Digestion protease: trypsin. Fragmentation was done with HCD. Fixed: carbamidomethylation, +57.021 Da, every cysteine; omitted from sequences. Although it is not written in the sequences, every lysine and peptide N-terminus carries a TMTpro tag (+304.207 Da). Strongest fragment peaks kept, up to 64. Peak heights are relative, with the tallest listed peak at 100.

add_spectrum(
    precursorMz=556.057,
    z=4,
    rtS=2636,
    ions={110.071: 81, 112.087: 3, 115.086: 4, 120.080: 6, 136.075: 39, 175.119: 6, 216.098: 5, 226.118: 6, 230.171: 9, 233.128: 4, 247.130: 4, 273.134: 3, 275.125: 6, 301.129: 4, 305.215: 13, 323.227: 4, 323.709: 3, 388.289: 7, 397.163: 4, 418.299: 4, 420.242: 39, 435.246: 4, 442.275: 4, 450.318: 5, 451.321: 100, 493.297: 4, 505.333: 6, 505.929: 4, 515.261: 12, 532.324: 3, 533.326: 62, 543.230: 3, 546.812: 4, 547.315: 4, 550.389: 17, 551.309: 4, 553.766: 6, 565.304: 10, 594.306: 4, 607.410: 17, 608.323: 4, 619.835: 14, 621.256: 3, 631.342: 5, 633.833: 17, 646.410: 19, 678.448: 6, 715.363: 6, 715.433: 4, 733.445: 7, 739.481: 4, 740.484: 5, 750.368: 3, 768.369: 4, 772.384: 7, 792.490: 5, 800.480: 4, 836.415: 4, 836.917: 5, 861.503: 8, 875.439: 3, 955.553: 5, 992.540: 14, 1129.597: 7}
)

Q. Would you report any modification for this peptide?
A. Nope.

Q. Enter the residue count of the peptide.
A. 14 residues.

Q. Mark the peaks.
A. 451.321 (y1), 550.389 (y2), 607.410 (y3), 678.448 (y4), 792.490 (y5), 955.553 (y6), 546.812 (y7 2+), 420.242 (b1), 533.326 (b2), 646.410 (b3), 733.445 (b4), 861.503 (b5), 992.540 (b6), 1129.597 (b7), 565.304 (b7 2+), 633.833 (b8 2+), 715.363 (b9 2+), 772.384 (b10 2+), 515.261 (b10 3+), 836.415 (b12 2+), 715.433 (b4-H2O), 505.333 (a2), 216.098 (SQ internal), 247.130 (HH-CO internal), 273.134 (HY-CO internal), 275.125 (HH internal), 301.129 (HY internal), 397.163 (QMH internal), 110.071 (immonium H), 136.075 (immonium Y), 305.215 (whole tag), 547.315 (y7 2+ iso1), 836.917 (b12 2+ iso1)

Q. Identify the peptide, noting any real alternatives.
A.
- DLLSQMHHYNAGVK - 0.99

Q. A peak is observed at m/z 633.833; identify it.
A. Peak m/z 633.833 -> b8 2+: the first 8 residues (DLLSQMHH), charge 2+.

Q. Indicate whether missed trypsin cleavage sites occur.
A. Missed sites: 0.

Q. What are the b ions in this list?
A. b1, b2, b3, b4, b5, b6, b7, b8, b9, b10 and b12.

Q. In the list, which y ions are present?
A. y1, y2, y3, y4, y5, y6 and y7.